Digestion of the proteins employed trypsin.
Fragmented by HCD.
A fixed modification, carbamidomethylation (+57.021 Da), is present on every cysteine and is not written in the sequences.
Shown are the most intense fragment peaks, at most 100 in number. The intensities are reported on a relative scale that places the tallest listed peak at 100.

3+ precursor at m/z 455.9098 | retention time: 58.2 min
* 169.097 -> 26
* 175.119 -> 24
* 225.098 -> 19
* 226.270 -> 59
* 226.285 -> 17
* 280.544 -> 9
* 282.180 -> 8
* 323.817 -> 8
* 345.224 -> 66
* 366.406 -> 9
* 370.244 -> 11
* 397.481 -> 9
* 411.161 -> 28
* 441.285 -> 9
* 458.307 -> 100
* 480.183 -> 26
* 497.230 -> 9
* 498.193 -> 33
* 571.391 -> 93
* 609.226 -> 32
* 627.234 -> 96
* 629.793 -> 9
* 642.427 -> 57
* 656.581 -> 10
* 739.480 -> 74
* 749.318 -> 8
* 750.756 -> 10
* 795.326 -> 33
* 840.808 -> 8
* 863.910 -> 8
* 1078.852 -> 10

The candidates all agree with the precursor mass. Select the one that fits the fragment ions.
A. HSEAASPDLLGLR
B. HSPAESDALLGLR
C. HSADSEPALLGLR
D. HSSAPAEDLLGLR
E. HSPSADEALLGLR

Answer: C
Matched b and y ions by option: 6 for A, 7 for B, 12 for C, 6 for D and 7 for E.

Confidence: high
Peaks accounted for: internal-PA 169.097, y1 175.119, b2 225.098, internal-PAL 282.180, y3 345.224, y7^2 370.244, b4 411.161, y4-NH3 441.285, y4 458.307, b5-H2O 480.183, b5 498.193, y5 571.391, b6-H2O 609.226, b6 627.234, y6 642.427, y7 739.480, b8 795.326